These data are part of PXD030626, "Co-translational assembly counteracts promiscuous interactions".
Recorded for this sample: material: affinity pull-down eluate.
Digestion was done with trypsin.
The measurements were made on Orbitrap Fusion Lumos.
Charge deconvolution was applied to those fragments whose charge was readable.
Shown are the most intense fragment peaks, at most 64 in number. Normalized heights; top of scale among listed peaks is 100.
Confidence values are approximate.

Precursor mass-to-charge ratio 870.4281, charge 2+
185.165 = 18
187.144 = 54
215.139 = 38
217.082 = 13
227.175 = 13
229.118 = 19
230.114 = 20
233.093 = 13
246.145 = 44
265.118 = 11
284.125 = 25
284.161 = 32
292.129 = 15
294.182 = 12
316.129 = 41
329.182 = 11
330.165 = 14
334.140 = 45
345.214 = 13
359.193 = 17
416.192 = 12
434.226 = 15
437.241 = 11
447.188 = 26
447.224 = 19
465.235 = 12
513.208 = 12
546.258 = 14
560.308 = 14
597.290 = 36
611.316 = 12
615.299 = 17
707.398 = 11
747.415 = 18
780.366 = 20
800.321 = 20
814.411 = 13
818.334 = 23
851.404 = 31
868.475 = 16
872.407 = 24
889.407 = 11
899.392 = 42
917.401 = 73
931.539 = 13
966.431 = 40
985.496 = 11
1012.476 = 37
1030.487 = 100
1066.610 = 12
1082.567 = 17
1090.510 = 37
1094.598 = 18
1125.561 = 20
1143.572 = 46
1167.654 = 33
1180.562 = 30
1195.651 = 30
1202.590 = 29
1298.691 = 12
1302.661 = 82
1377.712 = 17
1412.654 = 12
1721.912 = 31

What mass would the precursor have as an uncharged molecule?
1738.842 Da [(m/z − 1.00728) × 2].

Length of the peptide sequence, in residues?
Number of residues: 16.

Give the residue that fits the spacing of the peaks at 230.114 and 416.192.
That is a gap of 186.078, so it matches tryptophan (W) (residue mass 186.079).

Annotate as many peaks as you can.
y_2+ +LN: 246.15
y_4+ +ST: 434.23
y_5+ +Y: 597.29
b_3+ +SAA: 230.11
b_4+ +W: 416.19
b_8+: 818.33
b_9+ +V: 917.40
b_10+ +L: 1030.49
b_11+ +I: 1143.57
y_2-NH3+: 229.12
y_3-H2O+: 329.18
y_3-NH3+: 330.17
b_5-H2O+: 513.21
b_8-H2O+: 800.32
b_9-H2O+: 899.39
b_10-H2O+: 1012.48
b_11-H2O+: 1125.56
a_9+: 889.41
IYST internal: 465.24

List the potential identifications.
SAAWDETGVLIYSTLN
Match confidence: 99%

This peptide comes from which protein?
Coatomer subunit alpha (COP1, P53622), residues 536 to 551.

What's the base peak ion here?
Assignment for m/z 1030.487: b_10+, i.e. the first 10 residues (SAAWDETGVL), charge 1+.